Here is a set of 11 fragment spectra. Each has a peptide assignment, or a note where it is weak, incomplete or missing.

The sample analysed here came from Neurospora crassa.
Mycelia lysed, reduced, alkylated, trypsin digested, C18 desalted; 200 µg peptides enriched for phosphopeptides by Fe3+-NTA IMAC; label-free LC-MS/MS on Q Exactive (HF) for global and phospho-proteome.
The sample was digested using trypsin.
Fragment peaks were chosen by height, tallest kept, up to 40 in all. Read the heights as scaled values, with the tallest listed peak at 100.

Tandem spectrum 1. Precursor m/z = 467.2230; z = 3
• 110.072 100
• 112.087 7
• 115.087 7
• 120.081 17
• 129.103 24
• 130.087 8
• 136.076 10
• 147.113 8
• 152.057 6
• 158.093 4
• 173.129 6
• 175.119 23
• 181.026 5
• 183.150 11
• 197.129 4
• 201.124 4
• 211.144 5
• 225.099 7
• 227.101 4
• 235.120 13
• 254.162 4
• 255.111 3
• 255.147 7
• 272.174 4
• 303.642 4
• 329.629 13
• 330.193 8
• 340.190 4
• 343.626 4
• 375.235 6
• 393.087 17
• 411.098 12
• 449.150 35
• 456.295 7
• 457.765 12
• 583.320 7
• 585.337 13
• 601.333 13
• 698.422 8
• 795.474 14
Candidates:
1. HS(+79.97)FPHLPESIR - 0.90
Mods: phosphorylation on S2 | Protein match: C2H2-type domain-containing protein (NCU00694, Q7SHW0) | Measured neutral mass: 1398.647 Da
Fragment matches: 175.119 = y1 | 375.235 = y3 | 601.333 = y5 | 343.626 = b5(2+) | 158.093 = y1-17 | 583.320 = y5-18 | 110.072 = immonium H | 112.087 = immonium R-17 | 120.081 = immonium F

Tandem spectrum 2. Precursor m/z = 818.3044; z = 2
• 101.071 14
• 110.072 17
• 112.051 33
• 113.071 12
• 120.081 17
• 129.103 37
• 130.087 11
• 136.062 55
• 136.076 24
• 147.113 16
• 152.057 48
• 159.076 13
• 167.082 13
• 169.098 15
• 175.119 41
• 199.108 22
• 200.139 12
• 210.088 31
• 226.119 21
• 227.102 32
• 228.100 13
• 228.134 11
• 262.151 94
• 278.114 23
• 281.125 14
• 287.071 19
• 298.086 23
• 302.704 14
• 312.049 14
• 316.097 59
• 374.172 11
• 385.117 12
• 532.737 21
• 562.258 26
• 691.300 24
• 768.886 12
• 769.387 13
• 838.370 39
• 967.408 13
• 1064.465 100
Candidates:
1. ASS(+79.97)MDPEFENADSR - 0.95
2. AS(+79.97)SMDPEFENADSR - 0.05
Mods: phosphorylation on S3 | Protein match: ubiquitinyl hydrolase 1 (NCU00480, Q7RWU7) | Measured neutral mass: 1634.594 Da
Fragment matches, taking the likeliest candidate: 175.119 = y1 | 262.151 = y2 | 562.258 = y5 | 691.300 = y6 | 838.370 = y7 | 967.408 = y8 | 1064.465 = y9 | 532.737 = y9(2+) | 159.076 = b2 | 228.100 = b3-98 | 374.172 = int(PEF) | 120.081 = immonium F

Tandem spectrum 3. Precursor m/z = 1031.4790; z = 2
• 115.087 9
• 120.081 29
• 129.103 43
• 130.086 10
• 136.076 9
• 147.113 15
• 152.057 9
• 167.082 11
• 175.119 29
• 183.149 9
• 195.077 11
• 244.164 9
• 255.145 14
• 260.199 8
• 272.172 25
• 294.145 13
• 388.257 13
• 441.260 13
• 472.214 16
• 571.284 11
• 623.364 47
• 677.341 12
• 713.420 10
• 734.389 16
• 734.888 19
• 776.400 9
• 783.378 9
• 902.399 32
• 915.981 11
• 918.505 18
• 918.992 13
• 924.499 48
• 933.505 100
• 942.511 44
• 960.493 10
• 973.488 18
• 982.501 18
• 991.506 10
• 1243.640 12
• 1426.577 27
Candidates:
1. LGGGRIS(+79.97)PTS(+79.97)SIVSGFNPR - 0.35
2. LGGGRIS(+79.97)PTSS(+79.97)IVSGFNPR - 0.35
3. LGGGRIS(+79.97)PT(+79.97)SSIVSGFNPR - 0.20
Protein match: Protein CASP (NCU04124, Q1K7M7) | Measured neutral mass: 2060.943 Da
Fragment matches, taking the likeliest candidate: 175.119 = y1 | 272.172 = y2 | 677.341 = y6 | 776.400 = y7 | 441.260 = b5 | 255.145 = y2-17 | 1243.640 = y12-98 | 623.364 = b7-98 | 902.399 = b9-17 | 982.501 = prec-98(2+) | 120.081 = immonium F

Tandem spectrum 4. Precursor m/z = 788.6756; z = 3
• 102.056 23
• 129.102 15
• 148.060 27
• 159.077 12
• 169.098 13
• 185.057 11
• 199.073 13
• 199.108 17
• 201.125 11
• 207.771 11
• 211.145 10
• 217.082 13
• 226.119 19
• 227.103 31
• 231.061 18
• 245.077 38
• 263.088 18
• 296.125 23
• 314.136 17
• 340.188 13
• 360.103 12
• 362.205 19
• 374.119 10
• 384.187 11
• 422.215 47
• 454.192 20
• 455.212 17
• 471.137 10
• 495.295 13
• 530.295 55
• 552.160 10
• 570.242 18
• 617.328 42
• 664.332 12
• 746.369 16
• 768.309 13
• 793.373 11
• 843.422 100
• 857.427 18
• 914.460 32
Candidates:
1. SAS(+79.97)PEPLEDDESIAPESPASQK - 0.80
2. SASPEPLEDDES(+79.97)IAPESPASQK - 0.05
Protein match: non-specific serine/threonine protein kinase (stk-40, Q7SBQ8) | Measured neutral mass: 2363.005 Da
Fragment matches, taking the likeliest candidate: 362.205 = y3 | 530.295 = y5 | 617.328 = y6 | 746.369 = y7 | 843.422 = y8 | 422.215 = y8(2+) | 914.460 = y9 | 159.077 = b2 | 129.102 = y1-18 | 454.192 = b5-98 | 664.332 = b7-98 | 793.373 = b8-98 | 169.098 = int(AP) | 199.073 = int(ES-18) | 199.108 = int(PE-28) | 201.125 = int(SI) | 211.145 = int(PL) | 217.082 = int(ES) | 227.103 = int(PE) | 231.061 = int(DD) | 245.077 = int(ED) | 296.125 = int(PES-18) | 314.136 = int(PES) | 340.188 = int(EPL) | 360.103 = int(EDD) | 384.187 = int(PASQ) | 455.212 = int(PLED) | 570.242 = int(PLEDD) | 102.056 = immonium E

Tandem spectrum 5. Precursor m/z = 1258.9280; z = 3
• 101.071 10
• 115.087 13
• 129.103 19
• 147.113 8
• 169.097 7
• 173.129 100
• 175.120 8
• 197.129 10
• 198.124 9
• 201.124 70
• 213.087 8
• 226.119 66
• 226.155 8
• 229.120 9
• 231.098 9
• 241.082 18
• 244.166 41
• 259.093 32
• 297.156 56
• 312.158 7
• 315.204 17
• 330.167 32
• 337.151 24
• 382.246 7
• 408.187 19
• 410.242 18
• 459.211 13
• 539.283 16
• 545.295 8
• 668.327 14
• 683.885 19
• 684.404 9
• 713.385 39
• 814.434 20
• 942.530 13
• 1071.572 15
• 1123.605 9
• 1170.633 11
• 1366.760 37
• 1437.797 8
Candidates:
1. TVEEPQALEETAAVETS(+79.97)DVEEAPVVEKTPATEAPK - 0.45
2. TVEEPQALEETAAVET(+79.97)SDVEEAPVVEKTPATEAPK - 0.25
3. TVEEPQALEET(+79.97)AAVETSDVEEAPVVEKTPATEAPK - 0.20
Protein match: Uncharacterized protein (NCU01283, V5IMD1) | Measured neutral mass: 3773.762 Da
Fragment matches, taking the likeliest candidate: 147.113 = y1 | 244.166 = y2 | 315.204 = y3 | 545.295 = y5 | 713.385 = y7 | 814.434 = y8 | 942.530 = y9 | 1071.572 = y10 | 1170.633 = y11 | 1366.760 = y13 | 683.885 = y13(2+) | 1437.797 = y14 | 201.124 = b2 | 330.167 = b3 | 459.211 = b4 | 129.103 = y1-18 | 226.155 = y2-18 | 312.158 = b3-18 | 173.129 = a2 | 169.097 = int(AP) | 197.129 = int(PV) | 198.124 = int(PQ-28) | 213.087 = int(ET-18) | 226.119 = int(PQ) | 229.120 = int(VE) | 231.098 = int(ET) | 241.082 = int(EE-18) | 259.093 = int(EE) | 297.156 = int(PQA) | 410.242 = int(PQAL) | 539.283 = int(PQALE) | 668.327 = int(PQALEE) | 101.071 = immonium Q

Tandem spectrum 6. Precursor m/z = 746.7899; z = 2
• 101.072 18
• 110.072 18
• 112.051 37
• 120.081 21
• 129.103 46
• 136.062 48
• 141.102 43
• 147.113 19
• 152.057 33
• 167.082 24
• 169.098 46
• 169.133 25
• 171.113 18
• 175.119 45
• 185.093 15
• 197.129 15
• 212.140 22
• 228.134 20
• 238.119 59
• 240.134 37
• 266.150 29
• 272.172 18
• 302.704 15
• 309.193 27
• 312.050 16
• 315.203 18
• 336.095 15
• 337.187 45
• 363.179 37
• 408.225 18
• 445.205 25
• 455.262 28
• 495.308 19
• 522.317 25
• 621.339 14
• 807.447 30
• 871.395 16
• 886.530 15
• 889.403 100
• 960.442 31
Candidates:
1. APS(+79.97)VAPT(+79.97)NMTGMR - 0.75
2. APS(+79.97)VAPTNMT(+79.97)GMR - 0.20
Protein match: Chitin synthase A (NCU04350, Q7RX26) | Measured neutral mass: 1491.565 Da
Fragment matches, taking the likeliest candidate: 175.119 = y1 | 363.179 = y3 | 169.098 = b2 | 336.095 = b3 | 889.403 = y8-98 | 445.205 = y8-98(2+) | 960.442 = y9-98 | 238.119 = b3-98 | 337.187 = b4-98 | 408.225 = b5-98 | 141.102 = a2 | 171.113 = int(VA)

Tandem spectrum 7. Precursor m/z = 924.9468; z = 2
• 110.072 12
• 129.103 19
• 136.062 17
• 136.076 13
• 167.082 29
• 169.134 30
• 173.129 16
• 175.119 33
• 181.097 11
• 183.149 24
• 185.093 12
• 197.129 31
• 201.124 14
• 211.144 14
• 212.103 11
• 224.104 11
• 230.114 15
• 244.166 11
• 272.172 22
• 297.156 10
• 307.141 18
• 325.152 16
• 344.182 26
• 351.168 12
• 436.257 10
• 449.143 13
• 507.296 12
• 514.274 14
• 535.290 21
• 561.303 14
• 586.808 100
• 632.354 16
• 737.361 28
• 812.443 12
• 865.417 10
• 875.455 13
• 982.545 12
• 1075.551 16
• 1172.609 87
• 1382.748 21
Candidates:
1. TS(+79.97)PTPLPPIQPSSYQR - 0.60
2. TSPT(+79.97)PLPPIQPSSYQR - 0.15
3. T(+79.97)SPTPLPPIQPSSYQR - 0.10
Protein match: Zn(2)-C6 fungal-type domain-containing protein (NCU05536, Q7S6Q4) | Measured neutral mass: 1847.879 Da
Fragment matches, taking the likeliest candidate: 175.119 = y1 | 737.361 = y6 | 865.417 = y7 | 1075.551 = y9 | 1172.609 = y10 | 586.808 = y10(2+) | 1382.748 = y12 | 449.143 = b4-18 | 436.257 = int(PPIQ) | 136.076 = immonium Y

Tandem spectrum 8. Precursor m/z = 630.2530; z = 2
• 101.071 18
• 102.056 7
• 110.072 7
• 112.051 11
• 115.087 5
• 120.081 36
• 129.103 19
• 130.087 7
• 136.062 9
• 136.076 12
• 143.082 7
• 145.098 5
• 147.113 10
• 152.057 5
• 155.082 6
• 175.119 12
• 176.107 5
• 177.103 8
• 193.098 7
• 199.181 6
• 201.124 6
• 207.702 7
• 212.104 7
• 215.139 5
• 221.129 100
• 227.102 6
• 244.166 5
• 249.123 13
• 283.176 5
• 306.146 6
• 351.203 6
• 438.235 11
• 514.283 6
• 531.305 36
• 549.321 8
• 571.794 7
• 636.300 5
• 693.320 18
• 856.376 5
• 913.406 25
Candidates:
1. TFGYGS(+79.97)ESGFK - 0.95
Mods: phosphorylation on S6 | Protein match: SAC3/GANP/THP3 conserved domain-containing protein (NCU01288, V5IMZ5) | Measured neutral mass: 1258.491 Da
Fragment matches: 147.113 = y1 | 351.203 = y3 | 438.235 = y4 | 249.123 = b2 | 306.146 = b3 | 129.103 = y1-18 | 130.087 = y1-17 | 636.300 = y6-98 | 693.320 = y7-98 | 913.406 = y9-98 | 221.129 = a2 | 102.056 = immonium E | 120.081 = immonium F | 136.076 = immonium Y

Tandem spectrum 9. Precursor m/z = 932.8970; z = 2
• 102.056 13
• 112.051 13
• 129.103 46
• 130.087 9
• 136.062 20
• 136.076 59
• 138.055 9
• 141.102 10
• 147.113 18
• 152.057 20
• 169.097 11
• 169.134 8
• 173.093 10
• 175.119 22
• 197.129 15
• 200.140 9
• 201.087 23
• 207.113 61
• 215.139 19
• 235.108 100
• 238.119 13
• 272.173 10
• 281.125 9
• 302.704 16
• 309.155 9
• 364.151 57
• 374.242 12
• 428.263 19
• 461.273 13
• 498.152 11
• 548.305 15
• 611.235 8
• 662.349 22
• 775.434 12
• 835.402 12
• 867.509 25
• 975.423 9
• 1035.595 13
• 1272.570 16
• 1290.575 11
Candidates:
1. YAELS(+79.97)SDDELNSSAGVK - 0.50
2. YAELSS(+79.97)DDELNSSAGVK - 0.50
Protein match: Ubiquitin carboxyl-terminal hydrolase (NCU02382, Q7S3W3) | Measured neutral mass: 1863.779 Da
Fragment matches, taking the likeliest candidate: 147.113 = y1 | 374.242 = y4 | 461.273 = y5 | 548.305 = y6 | 662.349 = y7 | 775.434 = y8 | 235.108 = b2 | 364.151 = b3 | 129.103 = y1-18 | 130.087 = y1-17 | 1290.575 = y13-98 | 207.113 = a2 | 173.093 = int(AE-28) | 201.087 = int(AE) | 102.056 = immonium E | 136.076 = immonium Y

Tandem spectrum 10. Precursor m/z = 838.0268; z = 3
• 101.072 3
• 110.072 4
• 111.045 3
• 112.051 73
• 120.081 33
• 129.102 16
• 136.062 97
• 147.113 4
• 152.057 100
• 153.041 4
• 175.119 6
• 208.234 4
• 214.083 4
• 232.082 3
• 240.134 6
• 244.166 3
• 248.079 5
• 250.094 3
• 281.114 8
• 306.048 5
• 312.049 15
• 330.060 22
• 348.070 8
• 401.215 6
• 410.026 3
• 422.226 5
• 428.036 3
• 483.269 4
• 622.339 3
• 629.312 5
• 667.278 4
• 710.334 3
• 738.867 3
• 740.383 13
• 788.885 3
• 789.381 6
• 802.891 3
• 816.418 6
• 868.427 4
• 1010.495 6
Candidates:
1. IGS(+79.97)S(+79.97)GSQNQQQQVGHGHSLSSTK - 0.40
2. IGS(+79.97)SGS(+79.97)QNQQQQVGHGHSLSSTK - 0.35
3. IGSS(+79.97)GS(+79.97)QNQQQQVGHGHSLSSTK - 0.15
Protein match: Autophagy-related protein 29 (NCU02024, Q7SF40) | Measured neutral mass: 2511.059 Da
Fragment matches, taking the likeliest candidate: 147.113 = y1 | 422.226 = y4 | 622.339 = y6 | 816.418 = y8 | 1010.495 = y10 | 868.427 = y16(2+) | 129.102 = y1-18 | 738.867 = y14-17(2+) | 802.891 = y15-17(2+) | 240.134 = b3-98 | 101.072 = immonium Q | 110.072 = immonium H

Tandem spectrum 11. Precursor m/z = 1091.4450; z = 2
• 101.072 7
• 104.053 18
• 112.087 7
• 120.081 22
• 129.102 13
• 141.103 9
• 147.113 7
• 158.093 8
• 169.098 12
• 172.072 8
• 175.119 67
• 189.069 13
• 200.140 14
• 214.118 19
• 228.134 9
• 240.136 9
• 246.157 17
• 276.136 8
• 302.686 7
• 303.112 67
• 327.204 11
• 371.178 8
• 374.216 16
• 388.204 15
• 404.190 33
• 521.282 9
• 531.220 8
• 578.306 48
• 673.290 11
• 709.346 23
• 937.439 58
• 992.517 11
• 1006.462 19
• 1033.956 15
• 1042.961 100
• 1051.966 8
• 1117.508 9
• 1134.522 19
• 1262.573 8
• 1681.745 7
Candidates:
1. MGNIDGSFQQS(+79.97)PMMGFQAR - 0.99
Mods: phosphorylation on S11 | Protein match: CP2 transcription factor (csp-2, V5IKI9) | Measured neutral mass: 2180.875 Da
Fragment matches: 175.119 = y1 | 246.157 = y2 | 374.216 = y3 | 521.282 = y4 | 578.306 = y5 | 709.346 = y6 | 937.439 = y8 | 189.069 = b2 | 303.112 = b3 | 531.220 = b5 | 158.093 = y1-17 | 1006.462 = y9-98 | 1134.522 = y10-98 | 1262.573 = y11-98 | 172.072 = int(GN) | 200.140 = int(NI-28) | 228.134 = int(NI) | 276.136 = int(FQ) | 404.190 = int(FQQ) | 101.072 = immonium Q | 104.053 = immonium M | 112.087 = immonium R-17 | 120.081 = immonium F